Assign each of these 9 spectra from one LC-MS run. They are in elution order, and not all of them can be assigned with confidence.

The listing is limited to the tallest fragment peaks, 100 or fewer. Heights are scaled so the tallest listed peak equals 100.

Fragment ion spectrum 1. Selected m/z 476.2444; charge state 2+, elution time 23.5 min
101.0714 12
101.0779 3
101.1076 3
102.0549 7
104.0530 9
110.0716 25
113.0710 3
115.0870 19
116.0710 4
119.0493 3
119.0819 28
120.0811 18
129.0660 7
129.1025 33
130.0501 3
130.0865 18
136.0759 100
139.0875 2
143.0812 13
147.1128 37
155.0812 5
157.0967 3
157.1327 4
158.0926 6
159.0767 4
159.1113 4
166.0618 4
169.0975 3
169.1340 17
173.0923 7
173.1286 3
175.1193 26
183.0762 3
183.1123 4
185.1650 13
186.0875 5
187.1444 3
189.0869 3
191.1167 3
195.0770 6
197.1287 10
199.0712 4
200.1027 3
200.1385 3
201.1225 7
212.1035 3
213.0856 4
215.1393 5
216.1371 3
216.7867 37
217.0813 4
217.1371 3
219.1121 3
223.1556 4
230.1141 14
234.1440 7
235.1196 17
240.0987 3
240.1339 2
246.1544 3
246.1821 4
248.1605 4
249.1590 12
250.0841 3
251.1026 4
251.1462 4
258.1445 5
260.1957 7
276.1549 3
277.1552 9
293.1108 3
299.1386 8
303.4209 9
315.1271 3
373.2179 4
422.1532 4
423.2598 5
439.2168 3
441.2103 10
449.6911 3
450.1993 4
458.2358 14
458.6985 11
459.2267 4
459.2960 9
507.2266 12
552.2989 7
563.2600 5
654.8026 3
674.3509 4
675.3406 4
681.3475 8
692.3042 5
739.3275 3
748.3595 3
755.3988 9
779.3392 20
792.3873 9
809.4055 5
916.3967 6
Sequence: AAQEEYIK
Confidence: 90%
Lower-ranked matches: none found
Chemical formula: C42H66N10O15 | Cleavages seen: 6 of 7 | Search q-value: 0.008
Ion assignments: 147.1128 (y1 +K), 260.1957 (y2 +I), 423.2598 (y3 +Y), 552.2989 (y4 +E), 681.3475 (y5 +E), 809.4055 (y6 +Q), 143.0812 (b2 +AA), 129.1025 (y1-H2O), 130.0865 (y1-NH3), 792.3873 (y6-NH3), 115.0870 (a2), 422.1532 (internal EEY), 101.0714 (immonium Q), 101.1076 (immonium K), 102.0549 (immonium E), 136.0759 (immonium Y)

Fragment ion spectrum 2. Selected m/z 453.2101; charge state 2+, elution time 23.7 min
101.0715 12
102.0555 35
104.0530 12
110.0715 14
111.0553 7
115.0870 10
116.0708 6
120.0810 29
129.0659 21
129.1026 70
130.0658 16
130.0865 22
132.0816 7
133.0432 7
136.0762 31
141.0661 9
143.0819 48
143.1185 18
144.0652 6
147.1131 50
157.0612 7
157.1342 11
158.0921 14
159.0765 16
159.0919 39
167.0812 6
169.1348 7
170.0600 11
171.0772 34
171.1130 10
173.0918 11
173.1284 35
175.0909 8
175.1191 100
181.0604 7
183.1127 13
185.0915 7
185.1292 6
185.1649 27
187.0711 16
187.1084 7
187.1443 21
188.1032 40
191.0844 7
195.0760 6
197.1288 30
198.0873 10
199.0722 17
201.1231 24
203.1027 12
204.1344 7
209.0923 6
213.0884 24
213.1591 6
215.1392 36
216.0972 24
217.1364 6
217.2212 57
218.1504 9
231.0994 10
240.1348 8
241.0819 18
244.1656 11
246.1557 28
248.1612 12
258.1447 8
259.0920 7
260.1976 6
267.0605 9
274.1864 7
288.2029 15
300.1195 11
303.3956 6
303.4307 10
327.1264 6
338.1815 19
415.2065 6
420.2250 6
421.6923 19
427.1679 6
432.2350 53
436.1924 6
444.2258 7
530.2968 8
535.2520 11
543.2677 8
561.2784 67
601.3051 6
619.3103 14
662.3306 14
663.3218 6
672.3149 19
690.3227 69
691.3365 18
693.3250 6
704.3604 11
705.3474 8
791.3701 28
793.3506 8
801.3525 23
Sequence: NTEEWAR
Confidence: 98%
Lower-ranked matches: none found
Chemical formula: C38H56N12O14 | Cleavages seen: 6 of 6 | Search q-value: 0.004 | Source protein: Lactotransferrin (Ltf, P08071) | Organism: Mus musculus
Ion assignments: 175.1191 (y1 +R), 246.1557 (y2 +A), 432.2350 (y3 +W), 561.2784 (y4 +E), 690.3227 (y5 +E), 791.3701 (y6 +T), 216.0972 (b2 +NT), 158.0921 (y1-NH3), 415.2065 (y3-NH3), 543.2677 (y4-H2O), 672.3149 (y5-H2O), 198.0873 (b2-H2O), 199.0722 (b2-NH3), 327.1264 (b3-H2O), 188.1032 (a2), 102.0555 (immonium E), 159.0919 (immonium W)

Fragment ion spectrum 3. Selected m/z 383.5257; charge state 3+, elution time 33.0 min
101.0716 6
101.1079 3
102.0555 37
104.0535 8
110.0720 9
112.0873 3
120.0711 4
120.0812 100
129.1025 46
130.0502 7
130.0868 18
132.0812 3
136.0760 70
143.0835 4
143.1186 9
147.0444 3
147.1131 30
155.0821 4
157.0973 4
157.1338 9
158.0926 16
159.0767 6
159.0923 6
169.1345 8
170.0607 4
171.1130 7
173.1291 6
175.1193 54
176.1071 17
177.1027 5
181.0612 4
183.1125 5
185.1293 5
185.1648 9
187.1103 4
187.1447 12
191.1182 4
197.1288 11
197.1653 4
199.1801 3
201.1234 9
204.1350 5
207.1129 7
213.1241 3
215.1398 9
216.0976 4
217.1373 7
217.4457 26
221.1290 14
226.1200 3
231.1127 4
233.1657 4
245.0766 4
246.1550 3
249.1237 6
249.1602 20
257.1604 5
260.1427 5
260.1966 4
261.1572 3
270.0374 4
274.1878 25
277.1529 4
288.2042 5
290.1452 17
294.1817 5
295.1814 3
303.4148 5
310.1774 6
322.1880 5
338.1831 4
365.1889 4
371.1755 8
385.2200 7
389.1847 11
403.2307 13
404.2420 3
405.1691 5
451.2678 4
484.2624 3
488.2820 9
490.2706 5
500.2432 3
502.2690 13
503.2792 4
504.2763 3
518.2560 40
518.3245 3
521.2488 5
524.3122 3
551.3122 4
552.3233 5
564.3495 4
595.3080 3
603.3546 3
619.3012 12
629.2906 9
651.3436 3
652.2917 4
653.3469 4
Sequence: KMELEDEVR
Confidence: 99%
Lower-ranked matches: none found
Chemical formula: C47H81N13O18S | Cleavages seen: 7 of 8 | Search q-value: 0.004 | Source protein: Apolipoprotein B-100 (Apob, E9Q414) | Organism: Mus musculus
Ion assignments: 175.1193 (y1 +R), 274.1878 (y2 +V), 403.2307 (y3 +E), 518.2560 (y4 +D), 260.1427 (b2 +KM), 389.1847 (b3 +E), 502.2690 (b4 +L), 158.0926 (y1-NH3), 257.1604 (y2-NH3), 385.2200 (y3-H2O), 500.2432 (y4-H2O), 629.2906 (y5-H2O), 371.1755 (b3-H2O), 484.2624 (b4-H2O), 101.1079 (a1), 102.0555 (immonium E), 104.0535 (immonium M), 112.0873 (immonium R-NH3)

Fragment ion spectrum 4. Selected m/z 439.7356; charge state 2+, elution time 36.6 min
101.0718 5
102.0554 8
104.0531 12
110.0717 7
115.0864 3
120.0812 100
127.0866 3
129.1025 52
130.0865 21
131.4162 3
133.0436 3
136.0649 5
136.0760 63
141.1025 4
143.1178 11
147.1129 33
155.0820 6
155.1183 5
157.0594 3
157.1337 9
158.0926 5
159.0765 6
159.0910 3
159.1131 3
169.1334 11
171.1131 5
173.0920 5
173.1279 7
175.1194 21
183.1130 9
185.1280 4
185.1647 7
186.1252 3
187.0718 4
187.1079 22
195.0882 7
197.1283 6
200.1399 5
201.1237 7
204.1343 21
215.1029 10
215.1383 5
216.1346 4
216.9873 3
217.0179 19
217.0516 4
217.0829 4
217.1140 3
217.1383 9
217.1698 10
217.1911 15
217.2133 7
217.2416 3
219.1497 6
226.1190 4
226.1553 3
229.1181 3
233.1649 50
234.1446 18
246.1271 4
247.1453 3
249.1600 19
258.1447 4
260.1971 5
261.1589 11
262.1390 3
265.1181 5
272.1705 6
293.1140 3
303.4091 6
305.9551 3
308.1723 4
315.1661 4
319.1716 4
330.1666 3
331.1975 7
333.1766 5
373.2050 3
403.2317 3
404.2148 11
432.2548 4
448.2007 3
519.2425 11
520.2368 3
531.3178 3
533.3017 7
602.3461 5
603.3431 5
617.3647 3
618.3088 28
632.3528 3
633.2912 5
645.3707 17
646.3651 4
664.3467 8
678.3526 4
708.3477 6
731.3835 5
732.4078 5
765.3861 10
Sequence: unidentified

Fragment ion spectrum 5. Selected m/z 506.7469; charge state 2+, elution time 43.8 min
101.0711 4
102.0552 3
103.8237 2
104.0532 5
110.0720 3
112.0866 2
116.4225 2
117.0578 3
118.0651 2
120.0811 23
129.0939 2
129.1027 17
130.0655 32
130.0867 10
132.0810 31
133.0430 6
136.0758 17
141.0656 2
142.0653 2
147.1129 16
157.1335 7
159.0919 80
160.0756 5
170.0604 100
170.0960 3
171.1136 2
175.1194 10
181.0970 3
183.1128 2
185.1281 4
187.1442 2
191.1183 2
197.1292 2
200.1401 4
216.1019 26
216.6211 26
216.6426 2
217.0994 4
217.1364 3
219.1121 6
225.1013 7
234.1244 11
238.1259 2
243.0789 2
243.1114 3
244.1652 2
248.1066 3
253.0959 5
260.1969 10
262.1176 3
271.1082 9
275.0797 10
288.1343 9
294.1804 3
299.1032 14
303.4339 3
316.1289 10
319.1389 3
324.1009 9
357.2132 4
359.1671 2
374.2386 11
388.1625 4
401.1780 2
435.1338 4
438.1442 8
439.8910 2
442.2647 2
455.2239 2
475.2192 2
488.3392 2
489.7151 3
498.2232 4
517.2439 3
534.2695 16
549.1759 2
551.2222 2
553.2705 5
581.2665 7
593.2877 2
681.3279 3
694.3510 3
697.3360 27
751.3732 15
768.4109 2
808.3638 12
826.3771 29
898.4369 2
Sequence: NFGLYNER
Confidence: 70%
Lower-ranked matches: none found
Ion assignments: 175.1194 (y1 +R), 581.2665 (y4 +YNE), 694.3510 (y5 +L), 751.3732 (y6 +G), 898.4369 (y7 +F), 262.1176 (b2 +NF), 319.1389 (b3 +G), 401.1780 (y3-NH3), 234.1244 (a2), 102.0552 (immonium E), 112.0866 (immonium R-NH3), 120.0811 (immonium F), 136.0758 (immonium Y)

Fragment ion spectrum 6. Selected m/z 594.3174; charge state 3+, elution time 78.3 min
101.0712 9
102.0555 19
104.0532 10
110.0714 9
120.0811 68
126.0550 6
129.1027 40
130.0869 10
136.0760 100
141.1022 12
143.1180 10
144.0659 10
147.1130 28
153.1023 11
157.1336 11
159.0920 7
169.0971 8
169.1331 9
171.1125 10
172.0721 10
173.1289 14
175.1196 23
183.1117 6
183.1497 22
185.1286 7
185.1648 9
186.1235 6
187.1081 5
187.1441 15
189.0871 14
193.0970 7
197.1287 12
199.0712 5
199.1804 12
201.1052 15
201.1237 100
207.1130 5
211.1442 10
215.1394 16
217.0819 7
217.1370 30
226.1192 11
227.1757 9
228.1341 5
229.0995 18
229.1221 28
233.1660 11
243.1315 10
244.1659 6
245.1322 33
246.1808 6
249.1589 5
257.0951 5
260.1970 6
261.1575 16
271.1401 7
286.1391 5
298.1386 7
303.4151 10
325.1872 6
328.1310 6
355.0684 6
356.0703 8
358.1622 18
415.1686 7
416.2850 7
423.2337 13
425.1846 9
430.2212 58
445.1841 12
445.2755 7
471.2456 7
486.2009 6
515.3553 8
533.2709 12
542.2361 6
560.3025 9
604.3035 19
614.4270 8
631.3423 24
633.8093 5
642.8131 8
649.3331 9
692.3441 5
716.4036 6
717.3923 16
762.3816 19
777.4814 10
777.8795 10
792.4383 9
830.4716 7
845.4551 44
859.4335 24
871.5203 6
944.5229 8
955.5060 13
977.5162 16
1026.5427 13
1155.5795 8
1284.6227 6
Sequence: C(cam)VNAPLEGYYVVAVVK
Confidence: 90%
Lower-ranked matches: none found
Chemical formula: C82H129N19O23S | Cleavages seen: 9 of 15 | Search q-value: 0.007 | Source protein: Inhibitor of carbonic anhydrase (Inhca, Q9DBD0) | Organism: Mus musculus
Ion assignments: 147.1130 (y1 +K), 246.1808 (y2 +V), 173.1289 (y3²⁺ +V), 416.2850 (y4 +A), 515.3553 (y5 +V), 614.4270 (y6 +V), 777.4814 (y7 +Y), 445.1841 (b4), 542.2361 (b5 +P), 129.1027 (y1-H2O), 130.0869 (y1-NH3), 102.0555 (immonium E), 136.0760 (immonium Y)

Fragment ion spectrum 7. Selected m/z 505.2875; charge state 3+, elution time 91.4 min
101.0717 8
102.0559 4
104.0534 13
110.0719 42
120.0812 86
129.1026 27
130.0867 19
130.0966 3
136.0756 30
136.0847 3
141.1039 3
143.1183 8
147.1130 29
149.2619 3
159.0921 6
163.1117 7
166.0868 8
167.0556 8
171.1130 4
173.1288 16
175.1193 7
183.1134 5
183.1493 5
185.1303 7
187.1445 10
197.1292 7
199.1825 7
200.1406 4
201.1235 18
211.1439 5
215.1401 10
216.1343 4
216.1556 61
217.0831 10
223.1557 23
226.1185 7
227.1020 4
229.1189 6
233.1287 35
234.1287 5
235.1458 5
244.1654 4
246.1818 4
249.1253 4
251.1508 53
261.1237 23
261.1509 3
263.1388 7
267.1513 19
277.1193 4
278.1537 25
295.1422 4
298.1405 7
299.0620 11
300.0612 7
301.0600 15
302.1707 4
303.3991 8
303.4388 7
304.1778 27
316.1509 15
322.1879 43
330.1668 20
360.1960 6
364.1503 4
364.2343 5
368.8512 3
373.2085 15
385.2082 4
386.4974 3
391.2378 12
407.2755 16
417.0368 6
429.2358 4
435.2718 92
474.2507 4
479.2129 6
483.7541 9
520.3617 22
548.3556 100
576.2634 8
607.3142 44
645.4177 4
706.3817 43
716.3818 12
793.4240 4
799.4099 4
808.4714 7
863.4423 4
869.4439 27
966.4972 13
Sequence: none found

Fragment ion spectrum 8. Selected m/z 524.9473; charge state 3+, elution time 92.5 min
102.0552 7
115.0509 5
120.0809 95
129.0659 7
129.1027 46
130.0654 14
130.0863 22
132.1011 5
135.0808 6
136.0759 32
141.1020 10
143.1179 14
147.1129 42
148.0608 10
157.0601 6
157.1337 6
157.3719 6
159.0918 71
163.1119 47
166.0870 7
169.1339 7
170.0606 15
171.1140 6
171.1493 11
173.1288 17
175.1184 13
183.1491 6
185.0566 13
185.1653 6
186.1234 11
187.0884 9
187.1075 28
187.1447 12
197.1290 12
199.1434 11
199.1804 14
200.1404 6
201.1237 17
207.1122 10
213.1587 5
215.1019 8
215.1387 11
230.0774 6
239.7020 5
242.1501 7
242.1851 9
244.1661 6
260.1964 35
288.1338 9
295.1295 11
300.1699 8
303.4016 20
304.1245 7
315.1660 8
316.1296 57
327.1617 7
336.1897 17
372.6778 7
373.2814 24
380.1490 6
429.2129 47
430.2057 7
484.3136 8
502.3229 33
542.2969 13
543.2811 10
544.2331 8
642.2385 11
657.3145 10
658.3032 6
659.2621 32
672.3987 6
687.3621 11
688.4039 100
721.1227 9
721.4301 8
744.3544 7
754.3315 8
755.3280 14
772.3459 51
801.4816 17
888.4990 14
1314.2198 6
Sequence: none found

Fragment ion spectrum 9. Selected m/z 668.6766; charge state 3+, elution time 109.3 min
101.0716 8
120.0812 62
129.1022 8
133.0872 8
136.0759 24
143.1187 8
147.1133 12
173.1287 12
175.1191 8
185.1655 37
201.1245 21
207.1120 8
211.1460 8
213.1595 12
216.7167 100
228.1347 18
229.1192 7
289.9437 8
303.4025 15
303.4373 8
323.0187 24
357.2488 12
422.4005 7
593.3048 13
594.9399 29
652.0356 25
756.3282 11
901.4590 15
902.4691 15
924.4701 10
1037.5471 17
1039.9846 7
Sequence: unknown

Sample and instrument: Species in the dataset: Homo sapiens and Mus musculus. Cleavage enzyme: trypsin. Fragmentation was done with HCD.